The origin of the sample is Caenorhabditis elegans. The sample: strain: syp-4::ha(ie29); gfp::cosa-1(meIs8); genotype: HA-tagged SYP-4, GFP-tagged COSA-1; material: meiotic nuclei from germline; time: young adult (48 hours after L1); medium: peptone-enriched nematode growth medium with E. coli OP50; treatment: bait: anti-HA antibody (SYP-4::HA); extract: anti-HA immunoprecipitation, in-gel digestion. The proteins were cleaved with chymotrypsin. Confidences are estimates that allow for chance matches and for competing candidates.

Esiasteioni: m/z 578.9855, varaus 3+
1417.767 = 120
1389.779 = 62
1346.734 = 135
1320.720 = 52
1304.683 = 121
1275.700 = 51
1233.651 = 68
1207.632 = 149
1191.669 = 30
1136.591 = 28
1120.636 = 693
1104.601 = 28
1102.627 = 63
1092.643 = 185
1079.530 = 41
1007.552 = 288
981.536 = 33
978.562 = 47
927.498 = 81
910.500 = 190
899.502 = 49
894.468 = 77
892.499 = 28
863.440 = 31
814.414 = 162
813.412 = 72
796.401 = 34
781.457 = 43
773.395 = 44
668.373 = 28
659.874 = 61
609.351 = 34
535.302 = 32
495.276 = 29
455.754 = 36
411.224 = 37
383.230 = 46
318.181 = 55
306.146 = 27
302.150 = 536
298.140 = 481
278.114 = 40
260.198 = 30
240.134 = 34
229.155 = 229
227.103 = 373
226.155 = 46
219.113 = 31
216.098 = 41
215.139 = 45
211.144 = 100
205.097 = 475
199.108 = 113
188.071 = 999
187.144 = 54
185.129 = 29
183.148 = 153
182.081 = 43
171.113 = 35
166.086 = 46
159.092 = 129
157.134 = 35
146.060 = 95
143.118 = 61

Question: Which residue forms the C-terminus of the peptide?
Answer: Tryptophan (W)

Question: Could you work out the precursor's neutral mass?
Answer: Subtract 1.00728 from the m/z and multiply the result by 3: 1733.935 Da.

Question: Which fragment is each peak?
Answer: 205.097 is y1; 318.181 is y2; 211.144 is b2; 781.457 is b8; 910.500 is b9; 455.754 is b9 2+; 1007.552 is b10; 1120.636 is b11; 609.351 is b12 2+; 1346.734 is b13; 1417.767 is b14; 495.276 is b10-H2O 2+; 1102.627 is b11-H2O; 183.148 is a2; 1092.643 is a11; 1389.779 is a14; 298.140 is internal PEA; 411.224 is internal LPEA; 159.092 is immonium W

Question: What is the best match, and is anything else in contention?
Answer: {"LPKAKGGEEPLPEAIW": 0.99}

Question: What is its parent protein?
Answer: Probable citrate synthase, mitochondrial (cts-1, P34575), residues 107 to 122.

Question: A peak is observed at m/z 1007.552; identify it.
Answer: m/z 1007.552 is assigned as b10, that is, the first 10 residues (LPKAKGGEEP), charge 1+.